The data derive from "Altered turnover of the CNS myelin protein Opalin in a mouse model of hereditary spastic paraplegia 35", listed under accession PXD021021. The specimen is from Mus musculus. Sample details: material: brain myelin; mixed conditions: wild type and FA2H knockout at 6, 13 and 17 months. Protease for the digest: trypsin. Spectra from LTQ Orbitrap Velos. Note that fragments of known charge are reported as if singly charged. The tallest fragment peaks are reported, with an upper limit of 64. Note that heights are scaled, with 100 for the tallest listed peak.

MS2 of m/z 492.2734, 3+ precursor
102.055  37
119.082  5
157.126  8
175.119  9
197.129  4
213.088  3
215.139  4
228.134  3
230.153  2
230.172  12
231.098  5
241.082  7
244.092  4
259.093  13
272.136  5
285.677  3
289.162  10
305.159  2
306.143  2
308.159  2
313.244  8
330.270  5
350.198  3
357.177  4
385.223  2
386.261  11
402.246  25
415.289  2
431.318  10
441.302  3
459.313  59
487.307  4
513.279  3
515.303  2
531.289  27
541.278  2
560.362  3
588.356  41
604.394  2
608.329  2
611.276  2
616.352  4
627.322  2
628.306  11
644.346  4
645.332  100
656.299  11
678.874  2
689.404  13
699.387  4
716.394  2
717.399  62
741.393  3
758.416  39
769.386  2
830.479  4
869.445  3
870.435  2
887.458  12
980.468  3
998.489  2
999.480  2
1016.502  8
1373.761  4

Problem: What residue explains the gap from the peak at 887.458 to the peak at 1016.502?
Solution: Here the gap is 129.044, a match for glutamate (E) with its residue mass of 129.043.

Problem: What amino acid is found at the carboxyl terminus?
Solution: R, that is, arginine.

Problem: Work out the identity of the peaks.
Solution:
  175.119 y1+
  289.162 y2+
  402.246 y3+
  531.289 y4+
  645.332 y5+
  758.416 y6+
  887.458 y7+
  1016.502 y8+
  1373.761 y9+
  459.313 b2+
  588.356 b3+
  717.399 b4+
  830.479 b5+
  272.136 y2-NH3+
  385.223 y3-NH3+
  513.279 y4-H2O+
  627.322 y5-H2O+
  628.306 y5-NH3+
  741.393 y6-NH3+
  869.445 y7-H2O+
  870.435 y7-NH3+
  998.489 y8-H2O+
  999.480 y8-NH3+
  678.874 y9-NH3++
  441.302 b2-H2O+
  285.677 b3-H2O++
  699.387 b4-H2O+
  350.198 b4-H2O++
  431.318 a2+
  560.362 a3+
  689.404 a4+
  228.134 int(IN)
  231.098 int(EE-CO)
  241.082 int(EE-H2O)
  244.092 int(NE)
  259.093 int(EE)
  357.177 int(EIN)
  487.307 int(K(tmt)E)
  616.352 int(K(tmt)EE)
  102.055 imm E
  230.172 tag ion

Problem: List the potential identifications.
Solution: TK(tmt)EEINELNR
Conf.: 0.99
Competing matches: -